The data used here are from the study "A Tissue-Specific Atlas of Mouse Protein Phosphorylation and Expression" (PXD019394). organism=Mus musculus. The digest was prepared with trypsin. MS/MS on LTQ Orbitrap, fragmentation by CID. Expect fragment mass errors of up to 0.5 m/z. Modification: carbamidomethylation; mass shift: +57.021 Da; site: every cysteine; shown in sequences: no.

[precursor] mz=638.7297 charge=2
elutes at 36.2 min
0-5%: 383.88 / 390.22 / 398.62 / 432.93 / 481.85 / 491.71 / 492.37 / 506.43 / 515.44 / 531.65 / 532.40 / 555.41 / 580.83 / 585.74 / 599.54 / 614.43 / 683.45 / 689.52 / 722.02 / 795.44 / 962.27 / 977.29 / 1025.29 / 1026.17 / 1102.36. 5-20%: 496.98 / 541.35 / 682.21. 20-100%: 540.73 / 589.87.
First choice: S[+79.9663]FS[+79.9663]IS[+79.9663]PSRR, 0.60 / S[+79.9663]FSIS[+79.9663]PS[+79.9663]RR, 0.30 / S[+79.9663]FS[+79.9663]ISPS[+79.9663]RR, 0.10
The doubt is over which residue is modified.
From protein: Protein SON (Son, Q9QX47)
Identified fragments for the first candidate:
p-H3PO4++	589.87
y5	682.21
b4-H3PO4	496.98
y6	795.44
y7-H3PO4++	432.93
b3-H3PO4	383.88